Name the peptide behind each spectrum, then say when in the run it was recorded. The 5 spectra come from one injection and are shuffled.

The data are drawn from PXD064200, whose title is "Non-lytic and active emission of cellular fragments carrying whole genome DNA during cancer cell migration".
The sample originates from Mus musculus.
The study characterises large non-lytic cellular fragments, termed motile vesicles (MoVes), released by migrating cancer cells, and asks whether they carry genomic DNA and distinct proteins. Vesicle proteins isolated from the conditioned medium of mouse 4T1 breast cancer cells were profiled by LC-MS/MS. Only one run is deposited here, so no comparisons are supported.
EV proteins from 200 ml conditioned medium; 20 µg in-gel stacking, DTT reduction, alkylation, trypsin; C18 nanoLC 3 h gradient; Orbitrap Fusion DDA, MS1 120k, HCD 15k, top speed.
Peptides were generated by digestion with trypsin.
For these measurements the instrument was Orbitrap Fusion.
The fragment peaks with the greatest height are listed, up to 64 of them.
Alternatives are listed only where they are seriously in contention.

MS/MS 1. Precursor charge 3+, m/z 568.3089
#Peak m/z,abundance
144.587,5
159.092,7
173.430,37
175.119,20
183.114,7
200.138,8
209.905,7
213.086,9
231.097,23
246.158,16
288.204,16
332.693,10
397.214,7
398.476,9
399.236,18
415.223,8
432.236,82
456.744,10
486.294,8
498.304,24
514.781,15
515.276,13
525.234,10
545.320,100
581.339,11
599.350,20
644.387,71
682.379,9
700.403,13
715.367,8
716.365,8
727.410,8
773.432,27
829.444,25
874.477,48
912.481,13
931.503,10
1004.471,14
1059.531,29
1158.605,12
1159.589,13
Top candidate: KAGAAVTTETEVIWAR
P(correct): 99%
Other candidates: none
Labelled peaks:
imm W	159.092
y1	175.119
b2-NH3	183.114
b2	200.138
TE-H2O internal	213.086
TE internal	231.097
y2	246.158
b5	399.236
b9++	415.223
y3	432.236
b10-H2O++	456.744
b6	498.304
y4	545.320
b7-H2O	581.339
b7	599.350
y5	644.387
b8-H2O	682.379
b8	700.403
y13-NH3++	715.367
y6	773.432
b9	829.444
y7	874.477
b10-H2O	912.481
b11	1059.531
b12	1158.605
RT (min): 81.7

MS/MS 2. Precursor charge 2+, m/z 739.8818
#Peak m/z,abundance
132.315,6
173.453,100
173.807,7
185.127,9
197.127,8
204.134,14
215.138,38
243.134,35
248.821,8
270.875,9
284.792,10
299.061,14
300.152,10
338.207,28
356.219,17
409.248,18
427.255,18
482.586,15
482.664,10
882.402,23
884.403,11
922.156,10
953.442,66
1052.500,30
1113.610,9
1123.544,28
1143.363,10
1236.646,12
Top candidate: ELLAVAC(cm)EQFLGK
P(correct): 99%
Other candidates: none
Labelled peaks:
LA internal	185.127
y2	204.134
a2	215.138
b2	243.134
b3-H2O	338.207
b3	356.219
b4-H2O	409.248
b4	427.255
y7	882.402
y8	953.442
y9	1052.500
y10	1123.544
RT (min): 124.7

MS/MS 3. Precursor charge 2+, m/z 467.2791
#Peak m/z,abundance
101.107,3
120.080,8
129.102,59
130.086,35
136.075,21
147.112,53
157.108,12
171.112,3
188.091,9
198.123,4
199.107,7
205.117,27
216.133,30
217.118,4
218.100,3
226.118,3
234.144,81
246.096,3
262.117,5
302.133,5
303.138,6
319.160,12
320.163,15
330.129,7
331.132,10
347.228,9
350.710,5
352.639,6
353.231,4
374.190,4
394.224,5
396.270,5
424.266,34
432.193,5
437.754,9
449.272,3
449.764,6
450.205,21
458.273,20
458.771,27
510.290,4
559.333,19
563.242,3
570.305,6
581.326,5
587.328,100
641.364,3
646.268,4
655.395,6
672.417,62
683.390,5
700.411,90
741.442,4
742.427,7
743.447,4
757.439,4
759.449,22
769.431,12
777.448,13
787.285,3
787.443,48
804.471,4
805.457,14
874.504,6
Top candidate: RPVAYLSK
P(correct): 99%
Other candidates: none
Labelled peaks:
imm K	101.107
y1-H2O	129.102
y1-NH3	130.086
imm Y	136.075
y1	147.112
VA internal	171.112
y2-H2O	216.133
y2-NH3	217.118
y2	234.144
y3	347.228
b6++	350.710
b3	353.231
b7++	394.224
a4	396.270
b4	424.266
precursor-H2O++	458.273
y4	510.290
a5	559.333
b5-NH3	570.305
y5	581.326
b5	587.328
a6	672.417
b6-NH3	683.390
b6	700.411
a7	759.449
b7-H2O	769.431
y7	777.448
b7	787.443
RT (min): 39.4

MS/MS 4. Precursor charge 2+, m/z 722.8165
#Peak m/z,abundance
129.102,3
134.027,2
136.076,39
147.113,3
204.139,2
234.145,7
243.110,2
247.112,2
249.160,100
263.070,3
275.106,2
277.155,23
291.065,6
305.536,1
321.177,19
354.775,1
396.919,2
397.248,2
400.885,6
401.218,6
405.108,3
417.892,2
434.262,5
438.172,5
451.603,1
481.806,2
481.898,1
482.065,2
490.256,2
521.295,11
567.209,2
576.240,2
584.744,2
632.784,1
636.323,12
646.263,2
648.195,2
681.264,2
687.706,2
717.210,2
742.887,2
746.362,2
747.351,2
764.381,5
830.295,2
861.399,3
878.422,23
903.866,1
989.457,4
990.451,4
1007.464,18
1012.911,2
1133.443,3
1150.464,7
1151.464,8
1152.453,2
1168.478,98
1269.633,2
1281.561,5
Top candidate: YIC(cm)ENQDSISSK
P(correct): 99%
Other candidates: none
Labelled peaks:
y1-H2O	129.102
imm Y	136.076
y1	147.113
y2	234.145
NQ internal	243.110
IC(cm)-CO internal	247.112
a2	249.160
C(cm)E-CO internal	263.070
IC(cm) internal	275.106
b2	277.155
C(cm)E internal	291.065
y3	321.177
C(cm)EN internal	405.108
y4	434.262
b3	438.172
y5	521.295
b4	567.209
y10++	584.744
y6	636.323
b5	681.264
y7-H2O	746.362
y7-NH3	747.351
y7	764.381
y8-NH3	861.399
y8	878.422
y9-H2O	989.457
y9	1007.464
y10-H2O	1150.464
y10-NH3	1151.464
y10	1168.478
y11	1281.561
RT (min): 59.5

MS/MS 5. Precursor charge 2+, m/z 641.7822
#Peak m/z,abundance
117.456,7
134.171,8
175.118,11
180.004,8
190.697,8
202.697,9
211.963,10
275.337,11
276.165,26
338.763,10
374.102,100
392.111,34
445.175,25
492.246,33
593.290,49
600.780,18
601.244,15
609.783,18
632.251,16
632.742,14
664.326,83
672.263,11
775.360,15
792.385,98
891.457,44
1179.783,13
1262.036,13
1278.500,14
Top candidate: EDM(ox)VQATSETR
P(correct): 99%
Other candidates: none
Labelled peaks:
y1	175.118
y2	276.165
b3-H2O	374.102
b3	392.111
y4	492.246
y5	593.290
precursor-CH4SO++	609.783
y6	664.326
b6-H2O	672.263
y7-NH3	775.360
y7	792.385
y8	891.457
RT (min): 35.7